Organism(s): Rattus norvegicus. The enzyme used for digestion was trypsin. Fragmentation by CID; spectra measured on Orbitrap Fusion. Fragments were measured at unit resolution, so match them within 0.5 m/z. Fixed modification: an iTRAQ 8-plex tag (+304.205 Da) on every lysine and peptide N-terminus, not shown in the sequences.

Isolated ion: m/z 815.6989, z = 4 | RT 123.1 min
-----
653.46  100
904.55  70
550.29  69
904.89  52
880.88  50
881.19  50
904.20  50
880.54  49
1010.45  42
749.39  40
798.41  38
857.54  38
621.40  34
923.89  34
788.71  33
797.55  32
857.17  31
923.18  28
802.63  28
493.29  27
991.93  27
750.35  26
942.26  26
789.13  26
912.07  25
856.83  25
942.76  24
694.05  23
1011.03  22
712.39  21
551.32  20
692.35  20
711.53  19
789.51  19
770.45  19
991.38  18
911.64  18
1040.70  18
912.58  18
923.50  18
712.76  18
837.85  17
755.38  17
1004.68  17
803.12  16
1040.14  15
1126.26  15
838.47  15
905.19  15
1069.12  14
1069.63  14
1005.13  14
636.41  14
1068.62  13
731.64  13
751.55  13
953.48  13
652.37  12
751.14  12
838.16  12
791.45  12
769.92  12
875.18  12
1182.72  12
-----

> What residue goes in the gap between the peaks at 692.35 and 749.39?
The observed gap, 57.04, agrees with the residue mass of glycine (G), 57.02.

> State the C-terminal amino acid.
Arginine, R.

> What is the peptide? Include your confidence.
SLVGLGGTKSISISVAGGGGGFGAAGGFGGR
Est. probability: 99%

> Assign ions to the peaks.
493.29: y5
550.29: y6
551.32: y6 13C
621.40: y7
692.35: y8
711.53: b9++ or y18-NH3++
749.39: y9
911.64: b13++ or y22-NH3++
953.48: y11
1004.68: b15++
1010.45: y12
1040.14: b16++
1068.62: b17++
1182.72: b21++

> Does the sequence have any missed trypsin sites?
Total missed: 1 (after K9).

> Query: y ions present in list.
y5, y6, y7, y8, y9, y11 and y12.

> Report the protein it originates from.
Keratin, type II cytoskeletal 2 epidermal (KRT2, P35908, Homo sapiens), residues 62 to 92.